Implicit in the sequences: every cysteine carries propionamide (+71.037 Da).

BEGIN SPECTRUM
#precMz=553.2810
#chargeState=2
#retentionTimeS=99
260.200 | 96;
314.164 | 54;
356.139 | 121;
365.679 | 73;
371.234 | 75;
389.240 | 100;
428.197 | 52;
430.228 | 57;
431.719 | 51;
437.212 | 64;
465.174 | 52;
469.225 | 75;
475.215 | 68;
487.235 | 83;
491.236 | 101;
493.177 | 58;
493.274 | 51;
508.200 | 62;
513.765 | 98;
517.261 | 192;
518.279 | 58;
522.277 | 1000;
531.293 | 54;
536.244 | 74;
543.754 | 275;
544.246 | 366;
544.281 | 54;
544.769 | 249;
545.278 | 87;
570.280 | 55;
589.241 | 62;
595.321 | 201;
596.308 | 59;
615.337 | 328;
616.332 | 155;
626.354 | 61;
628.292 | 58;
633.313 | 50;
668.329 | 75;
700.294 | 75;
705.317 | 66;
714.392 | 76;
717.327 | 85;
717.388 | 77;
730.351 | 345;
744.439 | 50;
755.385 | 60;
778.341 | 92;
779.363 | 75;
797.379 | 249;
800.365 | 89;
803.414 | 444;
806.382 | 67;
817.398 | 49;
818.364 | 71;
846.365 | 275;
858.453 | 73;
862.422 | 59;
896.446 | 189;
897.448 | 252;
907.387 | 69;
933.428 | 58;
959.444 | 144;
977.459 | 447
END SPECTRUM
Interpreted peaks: y2 +IK at 260.200, y3 +E at 389.240, y4 +E at 518.279, y5 +P at 615.337, y7 +ST at 803.414, y8 +C at 977.459, b4 at 491.236, b6 +PE at 717.327, b7 +E at 846.365, b8 +I at 959.444, y3-H2O at 371.234, b5-H2O at 570.280, b6-NH3 at 700.294, parent-H2O++ at 544.281, parent-NH3++ at 544.769
Matches:
  KCSTPEEIK, probability 0.99
Mods: only the fixed ones
Elemental formula: C46H80N12O17S
Calculated monoisotopic mass: 1104.5485 Da
Explained intensity: 31%
Protein: Destrin (DSTN, P60981)
Protein's organism: Homo sapiens
Order not shown by the fragments: S3-T4

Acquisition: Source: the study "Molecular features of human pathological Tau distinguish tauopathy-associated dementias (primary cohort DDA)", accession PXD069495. Species: Homo sapiens. The sample: material: cerebral cortex; clinical group: chronic traumatic encephalopathy; extract: sarkosyl-insoluble fraction. The sample was digested using trypsin. The mass spectrometer was timsTOF Pro.